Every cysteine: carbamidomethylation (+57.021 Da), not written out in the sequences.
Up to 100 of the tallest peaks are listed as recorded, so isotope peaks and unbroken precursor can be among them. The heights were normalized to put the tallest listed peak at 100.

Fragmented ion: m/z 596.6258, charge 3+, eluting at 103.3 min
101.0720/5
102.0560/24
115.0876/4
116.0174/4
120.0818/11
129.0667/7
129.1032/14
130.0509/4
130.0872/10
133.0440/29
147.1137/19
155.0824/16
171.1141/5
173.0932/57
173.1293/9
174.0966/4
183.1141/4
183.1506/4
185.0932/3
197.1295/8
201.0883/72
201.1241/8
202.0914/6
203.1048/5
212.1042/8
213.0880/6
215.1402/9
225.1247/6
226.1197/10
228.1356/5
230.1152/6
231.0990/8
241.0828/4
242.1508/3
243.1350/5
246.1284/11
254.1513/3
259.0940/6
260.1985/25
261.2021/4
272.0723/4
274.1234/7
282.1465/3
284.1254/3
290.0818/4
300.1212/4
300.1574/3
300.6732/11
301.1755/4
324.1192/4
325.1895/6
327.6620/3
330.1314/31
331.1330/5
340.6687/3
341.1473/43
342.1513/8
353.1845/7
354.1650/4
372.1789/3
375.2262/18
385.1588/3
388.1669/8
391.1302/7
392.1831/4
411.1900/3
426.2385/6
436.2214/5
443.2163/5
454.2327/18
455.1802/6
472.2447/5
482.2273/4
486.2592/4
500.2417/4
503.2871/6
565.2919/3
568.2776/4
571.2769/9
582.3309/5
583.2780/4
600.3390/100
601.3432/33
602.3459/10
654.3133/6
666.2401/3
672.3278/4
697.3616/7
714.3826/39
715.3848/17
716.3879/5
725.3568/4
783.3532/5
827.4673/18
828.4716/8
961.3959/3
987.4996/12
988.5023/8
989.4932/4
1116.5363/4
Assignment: AQ(+0.98)ELGATECLNPQDLK - almost certain, 99%
Modifications: deamidation on Q2
Elemental formula: C74H122N20O29S
Error: +8.3 ppm
Matched intensity: 85%
Backbone bonds with an ion: 14 of 15
Protein: Alcohol dehydrogenase 6 (ADH6, P28332)
Species: Homo sapiens
Observed mass: 1786.856 Da
Order taken from the database: A1-Q2
Peak annotations:
immonium Q	101.0720
immonium E	102.0560
GA internal	129.0667
y(1)-H2O	129.1032
y(1)-NH3	130.0872
immonium C(cam)	133.0440
y(1)	147.1137
LG internal	171.1141
a(2)	173.0932
a(2) isotope	174.0966
b(2)	201.0883
b(2) isotope	202.0914
TE-CO internal	203.1048
NP internal	212.1042
TE-H2O internal	213.0880
EL-CO internal	215.1402
EL-H2O internal	225.1247
PQ internal	226.1197
LN internal	228.1356
GAT internal	230.1152
TE internal	231.0990
Q(+0.98)E-H2O internal	241.0828
LGA internal	242.1508
EL internal	243.1350
CL-CO internal	246.1284
Q(+0.98)E internal	259.0940
y(2)	260.1985
y(2) isotope	261.2021
EC-H2O internal	272.0723
CL internal	274.1234
ELG-H2O internal	282.1465
EC internal	290.0818
ELG internal	300.1574
y(5)++	300.6732
y(5)++ isotope	301.1755
LNP internal	325.1895
b(3)	330.1314
b(3) isotope	331.1330
PQD internal	341.1473
PQD internal isotope	342.1513
Q(+0.98)EL internal	372.1789
y(3)	375.2262
CLN internal	388.1669
TEC internal	391.1302
b(4)	443.2163
PQDL internal	454.2327
a(5)	472.2447
b(5)-H2O	482.2273
y(4)-NH3	486.2592
b(5)	500.2417
y(4)	503.2871
b(6)	571.2769
y(5)-H2O	582.3309
y(5)	600.3390
y(5) isotope	601.3432
y(5) 2nd isotope	602.3459
b(7)-H2O	654.3133
b(7)	672.3278
y(6)-NH3	697.3616
y(6)	714.3826
y(6) isotope	715.3848
y(6) 2nd isotope	716.3879
b(8)-H2O	783.3532
y(7)	827.4673
y(7) isotope	828.4716
b(9)	961.3959
y(8)	987.4996
y(8) isotope	988.5023
y(9)	1116.5363

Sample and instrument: The sample analysed here came from Homo sapiens. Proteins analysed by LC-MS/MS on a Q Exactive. Sample conditions: method: Q Exactive, LC-MS/MS. Enzyme: trypsin. Fragmentation method: HCD.